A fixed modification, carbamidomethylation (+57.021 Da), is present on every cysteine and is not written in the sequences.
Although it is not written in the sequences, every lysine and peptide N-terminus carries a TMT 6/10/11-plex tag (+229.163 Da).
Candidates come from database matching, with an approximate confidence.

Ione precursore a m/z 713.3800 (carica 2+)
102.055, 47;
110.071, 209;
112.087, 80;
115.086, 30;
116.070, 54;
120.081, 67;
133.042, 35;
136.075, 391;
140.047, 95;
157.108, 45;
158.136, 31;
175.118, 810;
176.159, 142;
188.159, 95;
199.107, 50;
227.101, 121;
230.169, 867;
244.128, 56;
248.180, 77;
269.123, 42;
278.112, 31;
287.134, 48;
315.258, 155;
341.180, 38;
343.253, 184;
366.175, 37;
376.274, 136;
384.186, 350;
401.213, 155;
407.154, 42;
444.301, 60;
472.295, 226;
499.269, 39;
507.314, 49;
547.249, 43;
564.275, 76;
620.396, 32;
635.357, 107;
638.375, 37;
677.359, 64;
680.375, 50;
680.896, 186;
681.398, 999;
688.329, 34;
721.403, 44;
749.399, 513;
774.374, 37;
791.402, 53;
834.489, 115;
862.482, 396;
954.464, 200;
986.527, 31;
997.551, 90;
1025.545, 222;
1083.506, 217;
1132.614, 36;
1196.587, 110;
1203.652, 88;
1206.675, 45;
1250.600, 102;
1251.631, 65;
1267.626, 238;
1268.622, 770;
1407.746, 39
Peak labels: 102.055 [E immonium], 112.087 [R-NH3 immonium], 136.075 [Y immonium], 157.108 [y1-H2O], 175.118 [y1], 199.107 [int. PE-CO], 227.101 [int. PE], 230.169 [intact tag], 278.112 [int. YN], 287.134 [y2-NH3], 315.258 [a1], 343.253 [b1], 384.186 [y3-NH3], 401.213 [y3], 407.154 [int. EYN], 444.301 [a2], 472.295 [b2], 547.249 [y4-NH3], 564.275 [y4], 635.357 [b3], 677.359 [y5], 721.403 [a4], 749.399 [b4], 774.374 [y6-NH3], 791.402 [y6], 834.489 [a5], 862.482 [b5], 954.464 [y7], 997.551 [a6], 1025.545 [b6], 1083.506 [y8], 1251.631 [b8]
Proposed peptides:
1. IEYNLYPER, 99%
Modified residues: only the fixed ones | Chemical formula: C63[13C]4H101N14[15N]O19 | Monoisotopic mass: 1424.7503 Da | Bond coverage: 7 of 8 | Observed mass: 1424.745 Da | Order taken from the database: P7-E8

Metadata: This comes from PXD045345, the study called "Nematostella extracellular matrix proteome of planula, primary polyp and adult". Sample organism: Nematostella vectensis. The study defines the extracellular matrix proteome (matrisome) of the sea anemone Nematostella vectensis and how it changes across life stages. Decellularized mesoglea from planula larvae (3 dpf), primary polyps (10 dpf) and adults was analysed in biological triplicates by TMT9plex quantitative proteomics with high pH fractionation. Conditions of this sample: material: decellularized mesoglea (extracellular matrix). Cleaved with trypsin. Measurements were performed with Q Exactive as the instrument.